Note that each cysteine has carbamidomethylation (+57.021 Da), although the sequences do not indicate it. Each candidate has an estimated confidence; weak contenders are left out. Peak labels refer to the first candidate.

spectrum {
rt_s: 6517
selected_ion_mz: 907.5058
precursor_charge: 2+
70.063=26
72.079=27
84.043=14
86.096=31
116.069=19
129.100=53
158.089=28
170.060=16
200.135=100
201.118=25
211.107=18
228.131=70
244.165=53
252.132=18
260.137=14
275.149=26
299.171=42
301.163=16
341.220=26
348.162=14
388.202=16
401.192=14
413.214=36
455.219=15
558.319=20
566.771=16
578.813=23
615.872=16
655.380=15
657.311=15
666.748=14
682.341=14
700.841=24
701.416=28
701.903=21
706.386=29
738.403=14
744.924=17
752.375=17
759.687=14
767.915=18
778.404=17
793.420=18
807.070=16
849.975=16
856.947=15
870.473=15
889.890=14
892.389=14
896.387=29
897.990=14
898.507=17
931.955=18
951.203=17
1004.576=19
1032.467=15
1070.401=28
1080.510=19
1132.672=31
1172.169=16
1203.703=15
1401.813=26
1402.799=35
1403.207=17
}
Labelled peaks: 706.386 [y6]; 793.420 [y7]; 1132.672 [y10]; 1203.703 [y11]; 1401.813 [y13]; 701.416 [y13++]; 228.131 [b2]; 299.171 [b3]; 413.214 [b4]; 682.341 [b7]; 558.319 [y10-NH3++]; 211.107 [b2-NH3]; 778.404 [b8-NH3]; 1004.576 [b10-NH3]; 200.135 [a2]; 898.507 [parent-H2O++]; 70.063 [P immonium]; 72.079 [V immonium]; 86.096 [L/I immonium]
Peptide candidates:
- NLANPTALLLSSVTMLR: probable, 90%
PTMs: none; Calculated mass: 1813.0132 Da; Backbone bonds with an ion: 7 of 16; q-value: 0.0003; Source protein: Isocitrate dehydrogenase [NAD] catalytic subunit 5 (L484_024368, W9SLH0); Location: 316-332

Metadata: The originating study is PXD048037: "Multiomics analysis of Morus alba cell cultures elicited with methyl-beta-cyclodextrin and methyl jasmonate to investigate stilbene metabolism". Organism(s): Morus alba. Conditions of this sample: material: suspension culture cells; extract: total protein, phenol extraction, tryptic digest; time: 72 h. The protein sample was treated with trypsin for digestion. MS instrument: 6550 iFunnel Q-TOF LC/MS | fragmentation: CID.